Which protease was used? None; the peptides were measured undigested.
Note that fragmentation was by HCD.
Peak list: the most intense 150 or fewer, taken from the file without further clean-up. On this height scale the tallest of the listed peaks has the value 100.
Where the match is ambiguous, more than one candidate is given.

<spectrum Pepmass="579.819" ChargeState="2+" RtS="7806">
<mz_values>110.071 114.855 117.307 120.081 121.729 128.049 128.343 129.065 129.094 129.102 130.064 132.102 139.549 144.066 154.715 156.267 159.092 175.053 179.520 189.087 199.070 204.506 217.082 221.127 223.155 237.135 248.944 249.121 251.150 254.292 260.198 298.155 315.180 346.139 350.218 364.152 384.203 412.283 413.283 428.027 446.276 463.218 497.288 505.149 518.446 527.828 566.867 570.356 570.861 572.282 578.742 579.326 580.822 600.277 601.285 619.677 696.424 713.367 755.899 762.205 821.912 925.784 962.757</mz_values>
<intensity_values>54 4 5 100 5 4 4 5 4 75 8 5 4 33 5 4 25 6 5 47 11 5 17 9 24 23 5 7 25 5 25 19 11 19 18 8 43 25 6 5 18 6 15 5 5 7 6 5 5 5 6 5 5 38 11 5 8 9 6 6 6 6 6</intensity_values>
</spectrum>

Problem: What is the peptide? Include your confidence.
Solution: DTFVHIWKL 99%

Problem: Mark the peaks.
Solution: imm(H) at 110.071, imm(F) at 120.081, y1 at 132.102, imm(W) at 159.092, a2 at 189.087, b2-H2O at 199.070, b2 at 217.082, internal-TF-CO at 221.127, internal-HI-CO at 223.155, internal-VH at 237.135, internal-TF at 249.121, internal-HI at 251.150, y2 at 260.198, internal-WK at 315.180, b3-H2O at 346.139, internal-VHI at 350.218, b3 at 364.152, internal-FVH at 384.203, y3 at 446.276, b4 at 463.218, internal-FVHI at 497.288, a5 at 572.282, b5 at 600.277, b5 isotope at 601.285, y5 at 696.424, b6 at 713.367